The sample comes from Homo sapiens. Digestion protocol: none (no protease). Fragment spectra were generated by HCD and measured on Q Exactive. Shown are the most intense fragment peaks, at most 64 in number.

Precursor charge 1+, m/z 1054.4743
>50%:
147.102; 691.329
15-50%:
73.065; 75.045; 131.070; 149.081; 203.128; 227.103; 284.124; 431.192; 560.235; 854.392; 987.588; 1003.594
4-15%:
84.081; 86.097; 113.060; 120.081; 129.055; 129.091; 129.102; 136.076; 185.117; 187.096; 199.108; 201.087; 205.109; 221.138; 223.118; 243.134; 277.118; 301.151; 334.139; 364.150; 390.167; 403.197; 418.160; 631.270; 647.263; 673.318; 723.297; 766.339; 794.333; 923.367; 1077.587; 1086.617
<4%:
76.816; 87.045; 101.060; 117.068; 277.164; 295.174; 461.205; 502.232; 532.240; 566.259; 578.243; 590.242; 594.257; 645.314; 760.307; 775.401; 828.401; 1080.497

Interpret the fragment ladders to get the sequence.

The 1+ precursor ion, m/z 1054.4743, has neutral mass 1053.467 Da.

In the b series, reading runs from the N-terminus and begins at a proton (1.007):
b2 201.087: +200.080 = a mass that would fit A + E, or C + P
b3 364.150: +163.063 = Y
b4 461.205: +97.055 = P
b5 590.242: +129.037 = E
b6 647.263: +57.021 = G
b7 794.333: +147.070 = F
b8 923.367: +129.034 = E
Spacing between the final b ion and MH+ minus water: 113.10 = L/I

Putting the steps together: (200.080 Da)YPEGFEL. This is not a full sequence. Mass does not tell L from I, so L stands for either.

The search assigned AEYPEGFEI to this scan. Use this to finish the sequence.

AE weighs 200.080, for the gap of 200.080.
Whole peptide: calculated 1053.465 Da, measured 1053.467.

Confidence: very strong
Peak annotations: y6 (691.329), y7 (854.392), b2 (201.087), b3 (364.150), b4 (461.205), b5 (590.242), b6 (647.263), b7 (794.333), b8 (923.367), y2-H2O (243.134), y6-H2O (673.318), a7 (766.339), int. PEG (284.124), int. EGF (334.139), int. EYP (390.167), int. PEGF (431.192), int. PEGFE (560.235), imm L/I (86.097), imm F (120.081), imm Y (136.076)